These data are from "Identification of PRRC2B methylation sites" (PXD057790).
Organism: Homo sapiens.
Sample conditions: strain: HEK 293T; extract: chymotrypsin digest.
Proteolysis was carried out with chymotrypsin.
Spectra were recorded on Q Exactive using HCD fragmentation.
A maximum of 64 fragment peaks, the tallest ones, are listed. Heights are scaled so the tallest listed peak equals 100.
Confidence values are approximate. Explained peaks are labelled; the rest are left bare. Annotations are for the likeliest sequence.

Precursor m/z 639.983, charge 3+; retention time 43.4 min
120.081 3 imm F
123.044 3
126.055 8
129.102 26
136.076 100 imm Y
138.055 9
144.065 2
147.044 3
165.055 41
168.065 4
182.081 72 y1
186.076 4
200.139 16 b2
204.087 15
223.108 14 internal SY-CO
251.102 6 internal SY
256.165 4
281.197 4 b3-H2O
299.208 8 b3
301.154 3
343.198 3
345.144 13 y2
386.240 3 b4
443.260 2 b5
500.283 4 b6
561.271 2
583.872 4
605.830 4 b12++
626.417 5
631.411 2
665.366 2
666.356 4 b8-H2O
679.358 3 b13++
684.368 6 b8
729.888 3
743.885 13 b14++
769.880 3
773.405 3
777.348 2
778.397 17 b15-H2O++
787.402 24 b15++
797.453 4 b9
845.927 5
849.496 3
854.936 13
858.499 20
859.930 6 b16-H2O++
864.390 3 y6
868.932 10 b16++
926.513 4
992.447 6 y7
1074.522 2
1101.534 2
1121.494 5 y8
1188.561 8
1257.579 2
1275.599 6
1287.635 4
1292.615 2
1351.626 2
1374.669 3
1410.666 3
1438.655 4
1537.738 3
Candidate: AKVSGGPSLEQRFESYY (firm)
Monoisotopic mass: 1916.9268 Da
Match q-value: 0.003
Protein: Eukaryotic translation initiation factor 3 subunit L (EIF3L, Q9Y262)
Taxon: Homo sapiens
Precursor neutral mass: 1916.927 Da